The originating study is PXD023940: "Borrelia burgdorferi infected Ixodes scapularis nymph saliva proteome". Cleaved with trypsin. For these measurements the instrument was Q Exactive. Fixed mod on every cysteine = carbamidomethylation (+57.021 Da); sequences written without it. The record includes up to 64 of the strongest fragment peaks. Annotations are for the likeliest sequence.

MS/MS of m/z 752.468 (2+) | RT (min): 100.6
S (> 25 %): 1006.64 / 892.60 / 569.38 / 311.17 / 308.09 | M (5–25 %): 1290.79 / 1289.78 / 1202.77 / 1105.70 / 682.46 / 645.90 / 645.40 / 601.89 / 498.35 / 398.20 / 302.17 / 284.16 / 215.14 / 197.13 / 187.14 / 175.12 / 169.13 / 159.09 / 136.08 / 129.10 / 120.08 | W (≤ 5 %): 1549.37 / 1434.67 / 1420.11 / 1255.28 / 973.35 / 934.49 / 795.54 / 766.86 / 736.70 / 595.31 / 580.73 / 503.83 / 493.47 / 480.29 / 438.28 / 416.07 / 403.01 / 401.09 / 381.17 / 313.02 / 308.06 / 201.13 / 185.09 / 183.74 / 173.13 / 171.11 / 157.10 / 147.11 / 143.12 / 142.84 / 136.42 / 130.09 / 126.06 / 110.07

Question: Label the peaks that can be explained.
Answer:
| m/z | ion |
|---|---|
| 175.12 | y1 +R |
| 498.35 | y4 +PLI |
| 569.38 | y5 +A |
| 682.46 | y6 +L |
| 795.54 | y7 +L |
| 892.60 | y8 +P |
| 1006.64 | y9 +N |
| 503.83 | y9++ |
| 1105.70 | y10 +V |
| 1202.77 | y11 +P |
| 601.89 | y11++ |
| 1289.78 | y12 +S |
| 645.40 | y12++ |
| 215.14 | b2 +TL |
| 302.17 | b3 +S |
| 197.13 | b2-H2O |
| 284.16 | b3-H2O |
| 595.31 | b6-NH3 |
| 187.14 | a2 |
| 157.10 | int(SP-CO) |
| 173.13 | int(LS-CO) |
| 185.09 | int(SP) |
| 201.13 | int(LS) |
| 311.17 | int(PVN) |
| 398.20 | int(SPVN) |
| 645.90 | y12++ isotope |
| 1290.79 | y12 isotope |

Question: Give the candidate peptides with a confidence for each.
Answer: TLSPVNPLLAPLIR, firm, 99%

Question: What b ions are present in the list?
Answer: b2 and b3.

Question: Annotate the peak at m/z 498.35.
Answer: m/z 498.35: y4, the last 4 residues (PLIR), charge 1+.